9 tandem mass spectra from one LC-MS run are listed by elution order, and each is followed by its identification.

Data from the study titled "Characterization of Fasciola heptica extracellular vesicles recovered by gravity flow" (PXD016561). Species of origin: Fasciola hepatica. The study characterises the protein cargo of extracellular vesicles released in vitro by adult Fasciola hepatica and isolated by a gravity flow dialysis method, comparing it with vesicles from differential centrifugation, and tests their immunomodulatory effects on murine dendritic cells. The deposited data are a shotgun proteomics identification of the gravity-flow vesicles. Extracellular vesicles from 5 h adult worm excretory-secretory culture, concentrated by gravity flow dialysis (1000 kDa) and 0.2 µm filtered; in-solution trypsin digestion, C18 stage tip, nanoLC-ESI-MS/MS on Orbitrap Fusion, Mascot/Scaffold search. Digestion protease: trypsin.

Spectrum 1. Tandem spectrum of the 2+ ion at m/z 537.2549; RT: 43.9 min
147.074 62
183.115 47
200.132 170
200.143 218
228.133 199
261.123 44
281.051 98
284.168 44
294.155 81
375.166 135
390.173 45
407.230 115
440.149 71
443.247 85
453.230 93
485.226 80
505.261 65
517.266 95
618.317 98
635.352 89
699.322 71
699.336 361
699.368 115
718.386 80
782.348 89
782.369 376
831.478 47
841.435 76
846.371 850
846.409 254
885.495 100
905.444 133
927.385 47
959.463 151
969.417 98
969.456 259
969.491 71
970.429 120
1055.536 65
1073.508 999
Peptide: NIM(ox)YEIM(ox)K 99%
Modified residues: oxidation on M3 and oxidation on M7
Calculated mass: 1072.4933 Da
Precursor mass error: +1.8 ppm
Assignments: a_2 200.14, b_2 228.13, b_3 375.17, y_3 407.23, internal M(ox)YE 440.15, y_5 699.34, y_6-CH4SO 782.37, y_6 846.37, b_7 927.39, y_7 959.46

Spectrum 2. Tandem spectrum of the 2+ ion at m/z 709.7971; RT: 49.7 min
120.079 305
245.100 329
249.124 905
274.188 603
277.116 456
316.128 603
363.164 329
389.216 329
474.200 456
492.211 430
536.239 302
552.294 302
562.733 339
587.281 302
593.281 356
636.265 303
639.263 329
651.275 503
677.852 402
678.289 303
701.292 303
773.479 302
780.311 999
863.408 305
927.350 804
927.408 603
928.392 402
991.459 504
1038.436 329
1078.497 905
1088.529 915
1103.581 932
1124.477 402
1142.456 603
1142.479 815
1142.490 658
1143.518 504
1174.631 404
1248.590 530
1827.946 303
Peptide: FESQFEDM(ox)DVR 99%
Modified residues: oxidation on M8
Calculated mass: 1417.5820 Da
Precursor mass error: -1.7 ppm
Assignments: imm. F 120.08, a_2 249.12, y_2 274.19, b_2 277.12, internal SQF 363.16, y_3 389.22, b_4-H2O 474.20, b_4 492.21, y_4 536.24, y_9-H2O(2+) 562.73, y_5-CH4SO 587.28, y_10(2+) 636.27, y_5 651.28, p-NH3(2+) 701.29, y_6 780.31, y_8-NH3 1038.44, y_9-H2O 1124.48, y_9 1142.48

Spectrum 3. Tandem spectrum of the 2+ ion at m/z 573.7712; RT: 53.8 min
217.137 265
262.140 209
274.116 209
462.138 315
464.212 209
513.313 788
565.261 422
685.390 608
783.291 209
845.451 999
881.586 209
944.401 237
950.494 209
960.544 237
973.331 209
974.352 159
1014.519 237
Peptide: DWC(cam)ATPIQR 90%
Modified residues: carbamidomethylation on C3
Calculated mass: 1145.5288 Da
Precursor mass error: -0.8 ppm
Assignments: a_2 274.12, b_3 462.14, y_4 513.31, p-NH3(2+) 565.26, y_6 685.39

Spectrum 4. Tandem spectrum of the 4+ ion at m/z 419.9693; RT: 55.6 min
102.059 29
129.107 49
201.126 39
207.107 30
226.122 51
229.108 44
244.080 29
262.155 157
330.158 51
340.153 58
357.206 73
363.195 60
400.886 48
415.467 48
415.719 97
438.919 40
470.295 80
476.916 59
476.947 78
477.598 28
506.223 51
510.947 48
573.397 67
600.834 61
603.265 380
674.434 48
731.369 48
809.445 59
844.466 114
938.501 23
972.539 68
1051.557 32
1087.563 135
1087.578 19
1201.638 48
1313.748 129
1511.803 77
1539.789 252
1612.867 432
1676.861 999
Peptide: M(ox)TDIIDKLKPEDSR 99%
Modified residues: oxidation on M1
Calculated mass: 1675.8451 Da
Precursor mass error: +1.8 ppm
Assignments: y_2 262.16, y_9(3+) 363.20, y_10(3+) 400.89, p-H2O(4+) 415.47, p-NH3(4+) 415.72, internal IIDK 470.30, y_4 506.22, y_10(2+) 600.83, y_5 603.27, y_6 731.37, y_7 844.47, y_8 972.54, y_9 1087.58, y_11 1313.75, y_13-H2O 1511.80, p 1676.86

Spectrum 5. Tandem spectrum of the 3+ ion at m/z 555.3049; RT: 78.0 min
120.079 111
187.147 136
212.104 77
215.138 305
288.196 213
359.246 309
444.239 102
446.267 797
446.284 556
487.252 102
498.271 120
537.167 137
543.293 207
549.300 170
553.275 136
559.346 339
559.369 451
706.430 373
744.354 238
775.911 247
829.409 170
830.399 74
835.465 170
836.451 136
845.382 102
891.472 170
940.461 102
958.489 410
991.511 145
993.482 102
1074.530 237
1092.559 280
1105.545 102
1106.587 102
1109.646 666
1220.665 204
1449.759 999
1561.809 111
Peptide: LTTQKQEEFLSALR 99%
Modified residues: none
Calculated mass: 1662.8941 Da
Precursor mass error: -0.7 ppm
Assignments: imm. F 120.08, a_2 187.15, b_2 215.14, a_3 288.20, y_3 359.25, b_4 444.24, y_4 446.27, p-H2O(3+) 549.30, b_9(2+) 553.28, y_5 559.35, y_6 706.43, y_13(2+) 775.91, y_7 835.47, b_8-H2O 940.46, b_8 958.49, y_9 1092.56, b_9 1105.55, y_10 1220.67, y_12 1449.76

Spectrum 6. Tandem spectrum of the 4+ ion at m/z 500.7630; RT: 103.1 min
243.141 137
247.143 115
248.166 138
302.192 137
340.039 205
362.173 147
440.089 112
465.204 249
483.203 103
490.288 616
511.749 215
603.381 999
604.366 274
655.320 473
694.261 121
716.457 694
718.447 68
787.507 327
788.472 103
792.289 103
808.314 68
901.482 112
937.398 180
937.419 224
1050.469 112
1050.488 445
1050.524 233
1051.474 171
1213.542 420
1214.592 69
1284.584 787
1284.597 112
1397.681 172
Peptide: KPSHENEDLYAILEITK 90%
Modified residues: none
Calculated mass: 1999.0262 Da
Precursor mass error: -1.7 ppm
Assignments: y_5(2+) 302.19, y_4 490.29, y_5 603.38, y_6 716.46, y_7 787.51, b_8 937.40, b_9 1050.49, b_10 1213.54, b_11 1284.58, b_12 1397.68

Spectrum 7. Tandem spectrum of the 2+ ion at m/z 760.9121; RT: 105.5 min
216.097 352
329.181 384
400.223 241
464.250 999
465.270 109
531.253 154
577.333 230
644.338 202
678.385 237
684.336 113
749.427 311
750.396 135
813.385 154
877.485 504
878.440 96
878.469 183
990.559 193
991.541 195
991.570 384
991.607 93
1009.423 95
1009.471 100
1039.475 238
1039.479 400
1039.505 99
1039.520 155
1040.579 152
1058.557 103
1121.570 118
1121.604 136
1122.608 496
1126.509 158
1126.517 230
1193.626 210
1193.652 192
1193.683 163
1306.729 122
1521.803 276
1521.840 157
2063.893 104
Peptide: TNLAMLQATLPGYK 99%
Modified residues: none
Calculated mass: 1519.8069 Da
Precursor mass error: +1.8 ppm
Assignments: b_2 216.10, b_3 329.18, b_4 400.22, y_4 464.25, b_5 531.25, y_5 577.33, b_6 644.34, y_6 678.39, y_7 749.43, y_8 877.49, y_9 990.56, y_10 1121.60, b_12-H2O 1193.63

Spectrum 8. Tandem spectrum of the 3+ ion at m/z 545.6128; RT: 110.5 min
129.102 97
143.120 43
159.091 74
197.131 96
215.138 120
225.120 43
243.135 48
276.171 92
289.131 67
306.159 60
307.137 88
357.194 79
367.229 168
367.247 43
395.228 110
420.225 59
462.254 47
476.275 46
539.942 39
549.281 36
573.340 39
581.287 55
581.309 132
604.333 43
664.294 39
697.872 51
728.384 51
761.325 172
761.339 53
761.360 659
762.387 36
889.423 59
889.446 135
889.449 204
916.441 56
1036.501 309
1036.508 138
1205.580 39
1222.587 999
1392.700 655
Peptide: EIGLWFKPDELC(cam)K 99%
Modified residues: carbamidomethylation on C12
Calculated mass: 1633.8174 Da
Precursor mass error: -0.5 ppm
Assignments: y_1-H2O 129.10, imm. W 159.09, a_2 215.14, b_2-H2O 225.12, b_2 243.14, internal FK 276.17, y_2-H2O 289.13, y_2 307.14, b_4-H2O 395.23, y_3 420.23, p-NH3(3+) 539.94, b_5-H2O 581.31, y_5 664.29, b_6-H2O 728.38, y_6 761.34, y_7 889.45, y_8 1036.51, y_9-NH3 1205.58, y_9 1222.59, y_11 1392.70

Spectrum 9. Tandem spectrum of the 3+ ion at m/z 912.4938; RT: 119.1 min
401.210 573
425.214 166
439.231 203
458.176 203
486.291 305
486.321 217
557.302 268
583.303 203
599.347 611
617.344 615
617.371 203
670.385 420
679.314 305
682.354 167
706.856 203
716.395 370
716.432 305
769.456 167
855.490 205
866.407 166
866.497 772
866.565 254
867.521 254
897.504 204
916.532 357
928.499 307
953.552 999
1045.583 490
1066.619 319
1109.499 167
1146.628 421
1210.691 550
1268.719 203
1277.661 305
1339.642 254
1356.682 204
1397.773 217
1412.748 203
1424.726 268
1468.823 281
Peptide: SNANAALGSEVDLLGLGSLSPVAPVQQK 90%
Modified residues: none
Calculated mass: 2734.4501 Da
Precursor mass error: +3.5 ppm
Assignments: y_5 599.35, y_6 670.39, y_7 769.46, y_8 866.50, y_9 953.55, y_10 1066.62, y_12 1210.69